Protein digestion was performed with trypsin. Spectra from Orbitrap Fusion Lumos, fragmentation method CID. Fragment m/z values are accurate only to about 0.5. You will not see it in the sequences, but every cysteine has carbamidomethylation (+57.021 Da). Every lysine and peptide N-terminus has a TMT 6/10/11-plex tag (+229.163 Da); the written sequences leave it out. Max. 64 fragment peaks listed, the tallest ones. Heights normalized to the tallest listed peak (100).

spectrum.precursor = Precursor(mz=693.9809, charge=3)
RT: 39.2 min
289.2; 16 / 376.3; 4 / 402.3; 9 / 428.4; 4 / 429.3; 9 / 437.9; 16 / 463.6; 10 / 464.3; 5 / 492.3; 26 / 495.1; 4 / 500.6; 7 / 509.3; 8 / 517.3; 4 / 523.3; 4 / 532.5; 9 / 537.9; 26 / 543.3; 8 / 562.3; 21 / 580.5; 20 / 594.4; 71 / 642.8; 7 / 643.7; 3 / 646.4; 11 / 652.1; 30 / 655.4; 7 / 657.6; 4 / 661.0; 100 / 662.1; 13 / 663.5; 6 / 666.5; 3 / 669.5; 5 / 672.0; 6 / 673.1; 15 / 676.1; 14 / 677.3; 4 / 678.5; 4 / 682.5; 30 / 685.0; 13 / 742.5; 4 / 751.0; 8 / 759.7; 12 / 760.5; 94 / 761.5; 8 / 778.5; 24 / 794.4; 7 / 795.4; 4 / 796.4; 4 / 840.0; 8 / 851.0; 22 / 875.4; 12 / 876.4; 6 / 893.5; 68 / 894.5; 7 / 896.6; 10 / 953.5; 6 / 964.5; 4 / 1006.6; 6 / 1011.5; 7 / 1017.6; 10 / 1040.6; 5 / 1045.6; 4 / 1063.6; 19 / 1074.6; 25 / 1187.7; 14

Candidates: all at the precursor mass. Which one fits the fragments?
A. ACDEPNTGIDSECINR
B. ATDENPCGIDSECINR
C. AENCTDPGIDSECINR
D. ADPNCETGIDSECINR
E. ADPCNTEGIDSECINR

ATDENPCGIDSECINR, choice B. Count of matched b and y ions: 11 for A, 16 for B, 12 for C, 11 for D and 12 for E.

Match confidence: 0.99
What each peak is:
661.0	y11 2+
760.5	b5
594.4	b9 2+
893.5	y7
652.1	b10 2+
537.9	b8 2+
1074.6	b8
778.5	y6
562.3	y4
1063.6	y9
289.2	y2
1187.7	b9
875.4	y7-H2O
646.4	b4
896.6	b14 2+
1017.6	b7
532.5	y9 2+
402.3	y3 or b2
751.0	b12-H2O 2+
894.5	y7 M+1
953.5	b15 2+
1006.6	y8
1045.6	y9-H2O
517.3	b3
742.5	b5-H2O
523.3	y9-H2O 2+